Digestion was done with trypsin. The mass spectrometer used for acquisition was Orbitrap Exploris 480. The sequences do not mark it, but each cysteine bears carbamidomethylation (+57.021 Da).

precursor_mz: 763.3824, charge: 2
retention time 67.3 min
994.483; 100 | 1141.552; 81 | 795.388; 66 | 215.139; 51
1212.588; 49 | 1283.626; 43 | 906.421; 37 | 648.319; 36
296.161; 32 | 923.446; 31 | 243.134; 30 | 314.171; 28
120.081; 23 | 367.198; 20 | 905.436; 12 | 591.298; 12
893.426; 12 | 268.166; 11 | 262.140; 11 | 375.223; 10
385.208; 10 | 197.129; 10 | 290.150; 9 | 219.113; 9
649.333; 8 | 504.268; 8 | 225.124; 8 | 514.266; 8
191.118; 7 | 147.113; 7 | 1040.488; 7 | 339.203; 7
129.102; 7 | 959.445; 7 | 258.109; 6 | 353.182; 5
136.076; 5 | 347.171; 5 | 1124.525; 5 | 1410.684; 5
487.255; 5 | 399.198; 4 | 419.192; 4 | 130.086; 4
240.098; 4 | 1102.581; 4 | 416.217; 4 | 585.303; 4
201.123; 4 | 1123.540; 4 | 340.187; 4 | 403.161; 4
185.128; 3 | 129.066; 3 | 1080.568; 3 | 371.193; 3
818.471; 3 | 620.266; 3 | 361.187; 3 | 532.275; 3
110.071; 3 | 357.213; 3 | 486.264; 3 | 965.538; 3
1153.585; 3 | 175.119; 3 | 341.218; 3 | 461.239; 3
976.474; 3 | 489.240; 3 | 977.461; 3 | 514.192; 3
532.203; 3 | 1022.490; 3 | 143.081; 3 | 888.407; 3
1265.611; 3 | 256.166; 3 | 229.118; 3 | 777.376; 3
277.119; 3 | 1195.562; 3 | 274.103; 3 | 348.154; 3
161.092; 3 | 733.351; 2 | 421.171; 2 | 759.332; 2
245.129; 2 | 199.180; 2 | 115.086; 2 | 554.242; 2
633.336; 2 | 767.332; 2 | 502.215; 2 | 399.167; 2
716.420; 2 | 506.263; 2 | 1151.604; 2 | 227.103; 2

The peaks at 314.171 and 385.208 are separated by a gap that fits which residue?
The match is alanine (A): gap 71.037, residue mass 71.037.

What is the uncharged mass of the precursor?
1524.750 Da, from (m/z − 1.00728) × 2.

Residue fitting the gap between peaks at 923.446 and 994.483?
A residue mass of 71.037, that of alanine (A), matches the observed gap of 71.037.

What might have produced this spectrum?
ELAAFAQFGSELDK - 0.99

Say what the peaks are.
115.086,int(AA-CO)
120.081,imm. F
129.102,y1-H2O
130.086,y1-NH3
143.081,int(AA)
147.113,y1
185.128,int(LA)
191.118,int(AF-CO)
201.123,int(LD-CO)
215.139,a2
219.113,int(AF)
225.124,b2-H2O
229.118,int(LD)
243.134,b2
256.166,int(LAA)
262.140,y2
274.103,int(GSE)
290.150,int(AAF)
296.161,b3-H2O
314.171,b3
347.171,int(FAQ)
357.213,y3-H2O
361.187,int(AAFA)
367.198,b4-H2O
375.223,y3
385.208,b4
421.171,int(FGSE)
504.268,y4
514.266,b5-H2O
532.275,b5
585.303,b6-H2O
591.298,y5
648.319,y6
777.376,y7-H2O
795.388,y7
905.436,y8-H2O
906.421,y8-NH3
923.446,y8
976.474,y9-H2O
977.461,y9-NH3
994.483,y9
1022.490,b10
1123.540,y10-H2O
1124.525,y10-NH3
1141.552,y10
1195.562,y11-NH3
1212.588,y11
1265.611,y12-H2O
1283.626,y12
Probable co-eluting peptide: EQLIFPEIEYDK (2+), giving b2 258.109, b3 371.193, y4 554.242, y7 893.426, y8 1040.488